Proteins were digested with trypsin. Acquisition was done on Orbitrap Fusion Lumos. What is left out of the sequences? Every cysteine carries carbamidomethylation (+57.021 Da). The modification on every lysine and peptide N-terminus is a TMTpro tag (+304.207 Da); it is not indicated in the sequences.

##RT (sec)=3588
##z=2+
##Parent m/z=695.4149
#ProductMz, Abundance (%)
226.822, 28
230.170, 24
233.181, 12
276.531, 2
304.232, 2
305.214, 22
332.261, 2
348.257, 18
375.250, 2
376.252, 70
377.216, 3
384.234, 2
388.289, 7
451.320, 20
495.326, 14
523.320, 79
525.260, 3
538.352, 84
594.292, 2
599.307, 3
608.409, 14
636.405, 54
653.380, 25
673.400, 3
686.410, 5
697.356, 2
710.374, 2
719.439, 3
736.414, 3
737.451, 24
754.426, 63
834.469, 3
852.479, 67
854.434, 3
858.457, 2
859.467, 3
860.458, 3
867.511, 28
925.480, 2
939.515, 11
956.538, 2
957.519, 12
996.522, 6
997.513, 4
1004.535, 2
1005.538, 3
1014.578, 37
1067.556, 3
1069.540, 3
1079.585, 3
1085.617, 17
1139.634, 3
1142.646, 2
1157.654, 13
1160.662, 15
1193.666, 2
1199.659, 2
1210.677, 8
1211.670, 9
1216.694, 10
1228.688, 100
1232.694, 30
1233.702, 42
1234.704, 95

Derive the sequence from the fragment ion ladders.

Precursor neutral mass is 1388.815 Da (m/z 695.4149, charge state 2+).

y ladder as read from the C-terminus, with water plus a proton (19.018) as the base:
y1 451.320: +432.302 = K(+304.21)
y2 538.352: +87.032 = S
y3 653.380: +115.028 = D
y4 754.426: +101.046 = T
y5 867.511: +113.085 = L/I
y6 1014.578: +147.067 = F
Beyond the last y ion, up to the whole peptide (MH+): 375.24 = A with the terminal +304.21

The b series goes from the N-terminus, and its starting value is a proton (1.007):
b1 376.252: +375.245 = A with the terminal +304.21
b2 523.320: +147.068 = F
b3 636.405: +113.085 = L/I
b4 737.451: +101.046 = T
b5 852.479: +115.028 = D
b6 939.515: +87.036 = S
Whole peptide (MH+, less water) minus the last b ion: 432.30 = K(+304.21)

The matching sequence is AFITDSK, which has a calculated mass of 1388.816 Da. The ladders do not distinguish L from I.

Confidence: 99%
Ions assigned: 305.214 whole tag, 348.257 a1, 376.252 b1, 451.320 y1, 495.326 a2, 523.320 b2, 538.352 y2, 608.409 a3, 636.405 b3, 653.380 y3, 686.410 p-H2O²⁺, 719.439 b4-H2O, 736.414 y4-H2O, 737.451 b4, 754.426 y4, 834.469 b5-H2O, 852.479 b5, 867.511 y5, 939.515 b6, 1014.578 y6